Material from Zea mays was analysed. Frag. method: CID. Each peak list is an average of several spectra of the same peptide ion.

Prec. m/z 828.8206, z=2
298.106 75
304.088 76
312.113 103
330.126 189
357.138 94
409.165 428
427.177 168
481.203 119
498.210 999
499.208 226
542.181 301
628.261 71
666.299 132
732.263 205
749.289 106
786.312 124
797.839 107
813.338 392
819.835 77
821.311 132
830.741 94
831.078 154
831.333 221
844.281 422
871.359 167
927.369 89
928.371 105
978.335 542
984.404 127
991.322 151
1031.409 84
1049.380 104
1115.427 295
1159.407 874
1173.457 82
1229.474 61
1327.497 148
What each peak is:
mz,ion
542.181,y5
844.281,y9
991.322,y10 +M[Oxidation]
1159.407,y12 +PA
1327.497,y14 +PA
330.126,b3 +EEA
427.177,b4 +P
498.210,b5 +A
666.299,b7 +PA
813.338,b8 +M[Oxidation]
927.369,b10 +GG
984.404,b11 +G
1115.427,b12 +M
1229.474,b14 +GG
312.113,b3-H2O
409.165,b4-H2O
304.088,int GMD
499.208,b5+i
928.371,b10+i
Proposed peptides:
  EEAPAPAM[Oxidation]GGGMGGMDY	secure, 99%
PTMs: oxidation on M8; Elemental formula: C67H101N17O26S3; Theoretical neutral mass: 1655.6266 Da; Share of listed intensity explained: 67%; Source protein: Chaperonin CPN60-1, mitochondrial (CPN60I, P29185); Species: Zea mays